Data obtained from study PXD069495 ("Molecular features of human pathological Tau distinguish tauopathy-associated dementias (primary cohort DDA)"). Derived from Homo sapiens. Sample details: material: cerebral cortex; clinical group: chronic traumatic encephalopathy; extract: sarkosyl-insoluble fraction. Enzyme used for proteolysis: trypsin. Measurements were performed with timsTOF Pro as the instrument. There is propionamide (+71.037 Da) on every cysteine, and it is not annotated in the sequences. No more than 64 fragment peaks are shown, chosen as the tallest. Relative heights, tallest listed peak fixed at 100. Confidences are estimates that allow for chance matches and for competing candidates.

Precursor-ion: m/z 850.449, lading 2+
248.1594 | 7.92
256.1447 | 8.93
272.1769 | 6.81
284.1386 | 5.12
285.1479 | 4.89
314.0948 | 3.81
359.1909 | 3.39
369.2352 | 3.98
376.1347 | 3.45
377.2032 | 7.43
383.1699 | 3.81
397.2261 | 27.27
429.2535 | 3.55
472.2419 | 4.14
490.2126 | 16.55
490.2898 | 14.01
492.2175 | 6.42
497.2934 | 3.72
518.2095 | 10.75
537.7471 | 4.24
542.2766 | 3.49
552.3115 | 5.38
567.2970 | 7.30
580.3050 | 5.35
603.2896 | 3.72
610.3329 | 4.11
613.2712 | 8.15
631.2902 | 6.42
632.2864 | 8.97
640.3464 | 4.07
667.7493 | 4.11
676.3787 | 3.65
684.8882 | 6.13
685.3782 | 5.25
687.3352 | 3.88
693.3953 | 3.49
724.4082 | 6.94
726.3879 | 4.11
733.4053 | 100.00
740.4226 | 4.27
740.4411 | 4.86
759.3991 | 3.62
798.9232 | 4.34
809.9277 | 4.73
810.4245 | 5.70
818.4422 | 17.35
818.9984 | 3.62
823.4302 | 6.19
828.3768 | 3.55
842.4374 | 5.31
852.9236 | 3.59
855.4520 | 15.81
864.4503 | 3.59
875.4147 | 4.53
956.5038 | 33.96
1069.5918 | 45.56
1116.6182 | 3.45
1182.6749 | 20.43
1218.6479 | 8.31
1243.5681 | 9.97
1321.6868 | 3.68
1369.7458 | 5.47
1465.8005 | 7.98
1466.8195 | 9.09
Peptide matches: {"SM(+15.99)PWILTDHILETK": "99%"}
Modified residues: oxidation on M2
Share of listed intensity explained: 65%
Backbone bonds with an ion: 10 of 13
Labelled peaks:
ion	m/z
y12 2+	733.41
y9	1069.59
y8	956.50
int(PWI)	397.23
y10	1182.67
p-CH4SO 2+	818.44
a4	490.21
y7	855.45
y4	490.29
b4	518.21
int(PW-CO)	256.14
b5-H2O	613.27
y12	1465.80
y2	248.16
y3	377.20
y12-H2O 2+	724.41
b5	631.29
y11 2+	684.89
int(PW)	284.14
y6	740.42
y11-NH3 2+	676.38
y3-H2O	359.19